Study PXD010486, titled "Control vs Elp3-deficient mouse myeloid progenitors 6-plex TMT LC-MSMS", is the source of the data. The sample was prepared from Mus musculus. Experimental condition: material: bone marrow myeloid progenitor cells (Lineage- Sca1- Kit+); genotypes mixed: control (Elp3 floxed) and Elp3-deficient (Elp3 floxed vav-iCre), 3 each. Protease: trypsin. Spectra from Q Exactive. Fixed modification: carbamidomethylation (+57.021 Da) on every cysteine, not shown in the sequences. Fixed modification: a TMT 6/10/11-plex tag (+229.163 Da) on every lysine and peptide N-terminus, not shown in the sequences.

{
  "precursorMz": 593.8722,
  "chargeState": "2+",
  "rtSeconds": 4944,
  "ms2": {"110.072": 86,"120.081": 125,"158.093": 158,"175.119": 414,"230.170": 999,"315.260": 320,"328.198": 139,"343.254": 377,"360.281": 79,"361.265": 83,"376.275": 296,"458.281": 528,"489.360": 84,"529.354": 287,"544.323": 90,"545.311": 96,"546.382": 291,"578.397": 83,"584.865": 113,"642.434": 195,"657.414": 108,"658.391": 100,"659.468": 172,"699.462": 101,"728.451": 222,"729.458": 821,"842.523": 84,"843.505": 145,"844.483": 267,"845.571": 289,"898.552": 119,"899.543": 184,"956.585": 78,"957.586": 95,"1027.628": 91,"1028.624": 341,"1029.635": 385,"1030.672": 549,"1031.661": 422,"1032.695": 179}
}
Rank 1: LN[Deamidated]SLAIGLR
Probability: 99%
Modifications: deamidation on N2; Elemental formula: C50[13C]4H96N13[15N]O15; Explained intensity: 53%; Cleavages seen: 7 of 8; Observed mass: 1185.730 Da; Order taken from the database: A5-I6
Ions assigned:
y1-17	158.093
y1	175.119
cleaved tag	230.170
a1	315.260
y3-17	328.198
b1	343.254
b2	458.281
y5	529.354
b3	545.311
precursor-18^2+	584.865
y6	642.434
b4	658.391
y7	729.458
b6	842.523
y8	844.483
b7	899.543